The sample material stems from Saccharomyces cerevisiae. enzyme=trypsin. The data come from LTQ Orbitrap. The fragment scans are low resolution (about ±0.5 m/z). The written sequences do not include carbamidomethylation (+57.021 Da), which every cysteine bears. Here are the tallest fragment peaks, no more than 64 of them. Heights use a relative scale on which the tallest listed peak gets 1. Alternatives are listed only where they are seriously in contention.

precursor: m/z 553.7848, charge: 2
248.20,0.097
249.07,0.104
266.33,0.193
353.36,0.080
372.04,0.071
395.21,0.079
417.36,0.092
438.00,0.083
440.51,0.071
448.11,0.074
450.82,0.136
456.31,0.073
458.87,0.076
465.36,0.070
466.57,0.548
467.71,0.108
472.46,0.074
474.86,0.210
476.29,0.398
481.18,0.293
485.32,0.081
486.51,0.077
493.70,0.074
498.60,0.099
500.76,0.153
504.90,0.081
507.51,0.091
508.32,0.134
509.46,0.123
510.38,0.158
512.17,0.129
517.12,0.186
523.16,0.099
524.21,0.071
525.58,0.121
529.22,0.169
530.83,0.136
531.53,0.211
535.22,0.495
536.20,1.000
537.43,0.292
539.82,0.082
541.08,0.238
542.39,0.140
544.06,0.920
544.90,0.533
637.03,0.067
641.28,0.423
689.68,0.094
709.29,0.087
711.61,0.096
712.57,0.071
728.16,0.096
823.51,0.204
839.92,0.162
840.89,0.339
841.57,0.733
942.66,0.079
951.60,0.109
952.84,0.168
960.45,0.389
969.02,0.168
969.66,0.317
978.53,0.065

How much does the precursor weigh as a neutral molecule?
1105.555 Da, i.e. (m/z − 1.00728) × 2.

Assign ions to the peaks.
y4 = 466.57; y7 = 841.57; y8 = 969.66; y8^2 = 485.32; b3 = 395.21; b5 = 641.28; y8-18 = 951.60; b2-18 = 248.20; b2-17 = 249.07; b4-18 = 508.32; y2 or b2 = 266.33; b7-18 or y7-18 = 823.51; y4+i = 467.71

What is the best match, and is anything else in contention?
#1 HQEMDSILK(+6.02)	98%

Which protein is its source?
GPI ethanolamine phosphate transferase 2 (LAS21, P40367), residues 229 to 237.

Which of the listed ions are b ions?
b3 and b5.

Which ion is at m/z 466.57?
For m/z 466.57, the assignment is y4: the last 4 residues (SILK), charge 1+.